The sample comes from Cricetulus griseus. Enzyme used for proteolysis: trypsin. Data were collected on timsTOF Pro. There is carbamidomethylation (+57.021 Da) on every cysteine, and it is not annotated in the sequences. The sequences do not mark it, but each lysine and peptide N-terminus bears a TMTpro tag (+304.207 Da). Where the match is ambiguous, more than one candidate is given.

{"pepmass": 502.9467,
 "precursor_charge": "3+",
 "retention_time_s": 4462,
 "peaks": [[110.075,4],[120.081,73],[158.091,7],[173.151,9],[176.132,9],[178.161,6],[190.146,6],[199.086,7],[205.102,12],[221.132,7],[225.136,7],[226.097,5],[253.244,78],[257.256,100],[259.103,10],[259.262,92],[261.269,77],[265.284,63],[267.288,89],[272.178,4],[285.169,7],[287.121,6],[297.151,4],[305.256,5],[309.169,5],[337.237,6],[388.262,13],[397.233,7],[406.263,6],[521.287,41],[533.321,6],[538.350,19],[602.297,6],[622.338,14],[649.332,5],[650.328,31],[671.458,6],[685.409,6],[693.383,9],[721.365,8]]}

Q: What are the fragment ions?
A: {"538.350": "y2 +SK", "406.263": "b1 +T", "521.287": "b2 +D", "650.328": "b3 +E", "721.365": "b4 +A", "622.338": "a3", "120.081": "immonium F"}

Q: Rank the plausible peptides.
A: TDEATFSK
ID confidence: very strong
Other possibilities: none found

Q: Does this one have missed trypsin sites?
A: No.